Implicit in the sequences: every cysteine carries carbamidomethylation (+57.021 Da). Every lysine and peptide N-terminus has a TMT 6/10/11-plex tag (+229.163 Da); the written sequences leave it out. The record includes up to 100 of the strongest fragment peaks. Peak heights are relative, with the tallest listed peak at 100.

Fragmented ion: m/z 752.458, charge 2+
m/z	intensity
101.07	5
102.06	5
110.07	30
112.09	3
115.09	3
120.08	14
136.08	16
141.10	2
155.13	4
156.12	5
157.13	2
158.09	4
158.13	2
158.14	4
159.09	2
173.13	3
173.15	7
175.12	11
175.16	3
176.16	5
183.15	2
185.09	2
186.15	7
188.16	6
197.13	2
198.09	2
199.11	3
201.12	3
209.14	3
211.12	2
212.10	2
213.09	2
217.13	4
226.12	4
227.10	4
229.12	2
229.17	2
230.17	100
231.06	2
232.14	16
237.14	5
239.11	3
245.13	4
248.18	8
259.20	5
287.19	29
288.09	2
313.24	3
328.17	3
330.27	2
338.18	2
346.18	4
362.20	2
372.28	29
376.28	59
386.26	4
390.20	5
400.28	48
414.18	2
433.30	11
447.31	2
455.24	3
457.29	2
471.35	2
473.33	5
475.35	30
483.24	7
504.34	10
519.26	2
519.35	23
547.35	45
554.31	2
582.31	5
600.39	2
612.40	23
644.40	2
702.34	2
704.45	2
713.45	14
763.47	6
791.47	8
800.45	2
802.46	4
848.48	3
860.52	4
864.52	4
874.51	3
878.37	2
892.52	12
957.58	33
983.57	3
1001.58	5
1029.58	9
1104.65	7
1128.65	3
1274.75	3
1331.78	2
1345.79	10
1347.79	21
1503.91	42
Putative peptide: GLFPFTHVK (secure, 99%)
Calculated monoisotopic mass: 1502.9015 Da
Share of listed intensity explained: 70%
Bond coverage: 8 of 8
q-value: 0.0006
Protein match: Crk-like protein (CRKL, P46109)
Residues: 284-292
Taxon: Homo sapiens
Measured neutral mass: 1502.901 Da
Identified fragments:
y1	376.28
y2	475.35
y3	612.40
y4	713.45
y5	860.52
y6	957.58
y7	1104.65
b1	287.19
b2	400.28
b3	547.35
b4	644.40
b5	791.47
b6	892.52
b7	1029.58
b8	1128.65
b6-H2O	874.51
a1	259.20
a2	372.28
a3	519.35
a5	763.47
a6	864.52
a7	1001.58
prec	1503.91
internal HV-CO	209.14
internal TH-CO	211.12
internal FP-CO	217.13
internal HV	237.14
internal TH	239.11
internal FP	245.13
internal PFT-H2O	328.17
internal THV	338.18
internal PFT	346.18
internal PFTH	483.24
internal PFTHV	582.31
Imm-H	110.07
Imm-F	120.08
whole tag	230.17

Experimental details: Organism: Homo sapiens. Recorded for this sample: strain: iPSC line with NKX2-1 GFP and SFTPC tdTomato reporters; material: iPSC-derived alveolar epithelial type 2 cells; genotype: doxycycline-inducible KRAS G12D in AAVS1; extract: whole proteome; tmt mix: doxycycline vs vehicle. Digestion protease: trypsin. Acquisition instrument: Q Exactive HF-X. Peaks come from MaxQuant's processed lists, in which most multiply charged fragments are given as 1+.